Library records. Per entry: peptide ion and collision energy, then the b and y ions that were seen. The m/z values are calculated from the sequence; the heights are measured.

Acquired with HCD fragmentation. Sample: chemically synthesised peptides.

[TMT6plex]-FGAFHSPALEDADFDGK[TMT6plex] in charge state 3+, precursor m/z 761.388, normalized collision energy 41
376.276 17 y1
377.239 9 b1
395.216 28 b5²⁺
433.297 90 y2
434.260 12 b2
438.732 45 b6²⁺
487.258 21 b7²⁺
505.297 71 b3
522.777 16 b8²⁺
548.324 26 y3
652.366 100 b4
695.393 25 y4
747.370 4 y12²⁺
789.424 19 b5
810.419 13 y5
876.457 10 b6
881.457 11 y6
996.484 7 y7
1125.526 5 y8
1238.610 3 y9

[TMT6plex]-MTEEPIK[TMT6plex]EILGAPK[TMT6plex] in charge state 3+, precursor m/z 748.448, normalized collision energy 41
237.168 1 y2²⁺
361.211 24 b1
376.276 27 y1
462.258 12 b2
473.328 100 y2
544.366 10 y3
591.301 23 b3
601.387 29 y4
644.373 15 b7²⁺
657.431 5 y8²⁺
708.894 37 b8²⁺
714.471 28 y5
720.344 32 b4
762.500 10 y10²⁺
765.436 13 b9²⁺
817.396 7 b5
821.978 6 b10²⁺
827.021 2 y11²⁺
827.555 7 y6
850.489 8 b11²⁺
886.007 3 b12²⁺
930.480 7 b6
942.066 2 y13²⁺
956.598 5 y7
1287.738 1 b7
1416.781 2 b8

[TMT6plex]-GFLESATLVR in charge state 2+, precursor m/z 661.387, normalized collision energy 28
175.119 100 y1
274.187 5 y2
287.192 24 b1
434.260 25 b2
547.344 21 b3
559.356 5 y5
646.388 67 y6
676.387 61 b4
763.419 11 b5
775.431 18 y7
834.456 18 b6
888.515 18 y8
935.504 37 b7
1035.583 11 y9
1048.588 35 b8
1147.656 40 b9

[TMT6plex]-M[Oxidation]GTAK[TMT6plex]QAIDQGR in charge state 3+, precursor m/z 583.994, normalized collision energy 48
175.119 28 y1
232.140 6 y2
360.199 100 y3
377.206 1 b1
475.226 5 y4
482.289 2 b5²⁺
546.318 2 b6²⁺
572.835 1 y8²⁺
588.310 3 y5
608.354 12 y9²⁺
658.878 1 y10²⁺
659.347 5 y6
687.389 8 y11²⁺
787.406 3 y7

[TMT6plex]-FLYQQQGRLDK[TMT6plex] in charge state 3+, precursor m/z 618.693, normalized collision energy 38
302.697 1 y3²⁺
376.276 100 y1
377.239 57 b1
380.748 4 y4²⁺
409.258 8 y5²⁺
473.288 8 y6²⁺
490.323 74 b2
491.303 52 y2
537.317 9 y7²⁺
601.346 16 y8²⁺
604.387 51 y3
625.846 22 b8²⁺
653.386 58 b3
682.388 4 b9²⁺
682.878 32 y9²⁺
739.420 42 y10²⁺
739.901 62 b10²⁺
781.445 27 b4
817.509 6 y5
909.503 12 b5
945.568 1 y6
1037.562 4 b6
1073.626 3 y7
1094.583 3 b7
1201.685 3 y8
1364.748 1 y9

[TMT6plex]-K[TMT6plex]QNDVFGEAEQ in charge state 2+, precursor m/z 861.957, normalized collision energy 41
147.076 67 y1
522.316 83 b5²⁺
587.428 33 b1
595.850 56 b6²⁺
624.361 72 b7²⁺
688.882 61 b8²⁺
715.487 6 b2
724.401 6 b9²⁺
829.530 11 b3
944.557 100 b4
1043.625 11 b5
1190.693 6 b6
1247.715 6 b7

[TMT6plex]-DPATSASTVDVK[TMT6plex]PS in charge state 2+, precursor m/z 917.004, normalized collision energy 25
203.103 3 y2
345.197 48 b1
513.287 5 b3
560.361 10 y3
614.335 6 b4
659.429 30 y4
701.367 3 b5
744.909 5 y13²⁺
772.404 4 b6
774.456 7 y5
815.956 100 b12²⁺
864.483 4 b13²⁺
873.524 6 y6
974.572 3 y7
1059.552 3 b9
1061.604 5 y8
1132.641 2 y9
1174.579 19 b10
1219.673 3 y10
1273.647 5 b11
1488.811 13 y13

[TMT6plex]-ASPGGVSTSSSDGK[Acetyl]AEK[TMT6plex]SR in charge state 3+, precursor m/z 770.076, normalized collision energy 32
175.119 4 y1
262.151 2 y2
301.207 13 b1
310.208 7 y3²⁺
388.239 19 b2
410.248 3 y5²⁺
523.811 100 y7²⁺
542.314 2 b4
581.325 2 y8²⁺
599.335 5 b5
624.841 3 y9²⁺
668.357 2 y10²⁺
698.403 7 b6
711.873 4 y11²⁺
762.397 3 y12²⁺
785.435 5 b7
805.913 7 y13²⁺
819.489 2 y5
855.447 2 y14²⁺
883.958 2 y15²⁺
886.483 2 b8
912.468 2 y16²⁺
960.995 22 y17²⁺
973.515 2 b9
1004.511 14 y18²⁺
1046.616 4 y7
1067.555 6 b18²⁺
1161.643 2 y8
1262.606 20 b12
1422.739 2 y11